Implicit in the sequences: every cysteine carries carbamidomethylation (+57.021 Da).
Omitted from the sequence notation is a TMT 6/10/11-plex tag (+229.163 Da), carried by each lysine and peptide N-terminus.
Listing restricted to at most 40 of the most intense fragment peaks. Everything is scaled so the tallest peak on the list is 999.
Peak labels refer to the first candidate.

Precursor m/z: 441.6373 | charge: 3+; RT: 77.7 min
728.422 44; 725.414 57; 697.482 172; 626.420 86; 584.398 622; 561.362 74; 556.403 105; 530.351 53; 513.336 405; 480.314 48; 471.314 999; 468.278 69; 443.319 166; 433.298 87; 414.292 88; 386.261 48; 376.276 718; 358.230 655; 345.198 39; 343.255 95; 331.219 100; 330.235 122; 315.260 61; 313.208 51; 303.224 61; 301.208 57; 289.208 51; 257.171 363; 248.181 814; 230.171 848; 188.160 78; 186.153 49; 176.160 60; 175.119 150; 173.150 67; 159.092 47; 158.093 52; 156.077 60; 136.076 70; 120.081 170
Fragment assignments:
* 376.276 = y(1) +K
* 513.336 = y(2) +H
* 257.171 = y(2)(2+)
* 626.420 = y(3) +L
* 358.230 = b(1) +Q
* 471.314 = b(2) +L
* 584.398 = b(3) +I
* 697.482 = b(4) +L
* 330.235 = a(1)
* 443.319 = a(2)
* 556.403 = a(3)
* 230.171 = whole tag
Candidate: QLILLHK (98%)
Modifications: only the fixed ones | Elemental formula: C57[13C]8H113N13[15N]2O13 | Theoretical neutral mass: 1321.8851 Da | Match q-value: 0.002 | Source protein: Patatin-like phospholipase domain-containing protein 7 (Pnpla7, A2AJ88) | Location: 872-878 | Taxon: Mus musculus | Order taken from the database: none

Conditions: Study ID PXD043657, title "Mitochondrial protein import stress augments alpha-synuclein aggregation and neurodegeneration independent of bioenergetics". This sample is of Mus musculus origin. Protease: trypsin. These spectra were measured on Orbitrap Fusion Lumos.